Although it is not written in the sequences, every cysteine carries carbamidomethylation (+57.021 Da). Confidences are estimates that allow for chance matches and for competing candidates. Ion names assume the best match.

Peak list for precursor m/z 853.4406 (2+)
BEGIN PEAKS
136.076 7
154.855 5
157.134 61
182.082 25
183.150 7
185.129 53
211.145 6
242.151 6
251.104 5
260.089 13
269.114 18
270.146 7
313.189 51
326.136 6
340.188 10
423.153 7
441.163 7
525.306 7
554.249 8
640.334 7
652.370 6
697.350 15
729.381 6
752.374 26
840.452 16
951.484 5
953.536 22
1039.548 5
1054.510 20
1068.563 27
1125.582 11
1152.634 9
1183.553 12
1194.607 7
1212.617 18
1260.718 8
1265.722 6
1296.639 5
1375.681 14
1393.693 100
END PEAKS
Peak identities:
  182.082 y1 +Y
  269.114 y2 +S
  326.136 y3 +G
  441.163 y4 +D
  554.249 y5 +L
  1054.510 y10
  1183.553 y11 +E
  1296.639 y12 +L
  1393.693 y13 +P
  697.350 y13^2
  185.129 b2 +AI
  313.189 b3 +Q
  652.370 b6 +PLE
  1039.548 b10
  1152.634 b11 +I
  1265.722 b12 +L
  251.104 y2-H2O
  423.153 y4-H2O
  1375.681 y13-H2O
  752.374 y14-H2O^2
  157.134 a2
  183.150 int(PL-CO)
  211.145 int(PL)
  242.151 int(IQ)
  260.089 int(DGS)
  340.188 int(PLE)
  525.306 int(PLEGK)
  640.334 int(PLEGKD)
  136.076 imm. Y
Sequence: AIQPLEGKDSILDGSY [near certain]
Theoretical neutral mass: 1704.8570 Da | Mass error: +5.6 ppm | Share of listed intensity explained: 80% | Backbone bonds with an ion: 11 of 15 | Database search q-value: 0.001 | Precursor neutral mass: 1704.867 Da | Residues whose order the peaks leave open: A1-I2, G7-S10

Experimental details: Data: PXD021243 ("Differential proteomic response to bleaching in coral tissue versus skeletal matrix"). Sample details: organism: Montipora capitata; material: skeletal matrix; treatment: non-bleached. Protease for the digest: trypsin. Peptides were fragmented with HCD and the spectra were recorded on Q Exactive.